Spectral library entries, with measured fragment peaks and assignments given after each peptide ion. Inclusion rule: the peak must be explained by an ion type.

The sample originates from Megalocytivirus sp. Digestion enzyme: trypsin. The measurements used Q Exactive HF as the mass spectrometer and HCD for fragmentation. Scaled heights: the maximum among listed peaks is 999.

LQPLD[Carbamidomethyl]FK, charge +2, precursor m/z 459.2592
120.081 <999> immonium F
129.103 <691> y1-H2O
130.087 <270> y1-NH3
147.113 <411> y1
225.124 <259> b2-NH3
242.150 <351> b2
294.181 <186> y2
338.686 <61> y5^2
449.205 <91> y3-NH3
466.230 <397> y3
579.314 <154> y4
676.369 <533> y5
Certainty: highly likely

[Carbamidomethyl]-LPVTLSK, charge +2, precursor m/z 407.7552
129.102 <117> y1-H2O
130.087 <43> y1-NH3
143.118 <999> a1
147.113 <82> y1
169.134 <102> PV-CO internal
173.128 <17> VT-CO internal
187.144 <21> TL-CO internal
197.129 <96> PV internal
201.124 <34> VT internal
215.139 <36> TL internal
216.134 <38> y2-H2O
234.145 <127> y2
240.170 <10> a2
280.165 <68> PVT-H2O internal
298.176 <143> PVT internal
302.172 <18> TLS internal
322.702 <57> y6^2
347.228 <75> y3
367.238 <13> b3
411.260 <42> PVTL internal
430.269 <12> y4-H2O
448.277 <155> y4
498.293 <28> PVTLS internal
529.334 <12> y5-H2O
547.345 <72> y5
626.390 <24> y6-H2O
644.397 <233> y6
Certainty: highly likely